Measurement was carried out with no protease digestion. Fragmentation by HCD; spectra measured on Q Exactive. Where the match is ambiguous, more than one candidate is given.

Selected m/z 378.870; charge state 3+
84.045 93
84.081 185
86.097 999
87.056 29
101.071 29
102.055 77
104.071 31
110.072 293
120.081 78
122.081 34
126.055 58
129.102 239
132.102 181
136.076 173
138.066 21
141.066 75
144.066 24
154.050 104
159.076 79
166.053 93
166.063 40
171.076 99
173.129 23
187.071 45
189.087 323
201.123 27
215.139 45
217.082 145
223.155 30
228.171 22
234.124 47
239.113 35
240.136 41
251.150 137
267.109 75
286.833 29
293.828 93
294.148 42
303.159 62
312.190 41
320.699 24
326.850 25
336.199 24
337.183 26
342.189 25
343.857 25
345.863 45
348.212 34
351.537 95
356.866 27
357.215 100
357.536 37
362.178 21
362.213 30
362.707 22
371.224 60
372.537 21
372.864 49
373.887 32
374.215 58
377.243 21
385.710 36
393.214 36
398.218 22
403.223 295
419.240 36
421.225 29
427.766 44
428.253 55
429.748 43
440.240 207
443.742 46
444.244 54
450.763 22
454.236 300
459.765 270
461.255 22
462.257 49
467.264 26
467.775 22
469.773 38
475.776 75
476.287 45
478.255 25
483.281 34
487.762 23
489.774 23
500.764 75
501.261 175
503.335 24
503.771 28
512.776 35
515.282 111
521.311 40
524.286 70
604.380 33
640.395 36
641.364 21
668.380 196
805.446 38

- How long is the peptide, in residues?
  Residue count: 9.

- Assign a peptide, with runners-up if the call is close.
  SEIHFKVKM[Oxidation] (near certain)

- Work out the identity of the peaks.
  166.053: y1, 294.148: y2, 393.214: y3, 521.311: y4, 668.380: y5, 805.446: y6, 403.223: y6^2, 459.765: y7^2, 524.286: y8^2, 217.082: b2, 604.380: y5-CH4SO, 371.224: y6-CH4SO^2, 427.766: y7-CH4SO^2, 515.282: y8-H2O^2, 189.087: a2, 357.536: prec-CH4SO^3, 372.864: prec-H2O^3, 398.218: IHF internal, 503.335: FKVK internal, 84.045: immonium E-H2O, 84.081: immonium K-NH3, 86.097: immonium L/I, 102.055: immonium E, 110.072: immonium H, 120.081: immonium F

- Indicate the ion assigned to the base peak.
  Ion immonium L/I is the peak at m/z 86.097: the immonium ion of leucine or isoleucine.

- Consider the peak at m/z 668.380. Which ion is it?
  Ion: y5. m/z: 668.380. Corresponds to the last 5 residues (FKVKM), charge 1+.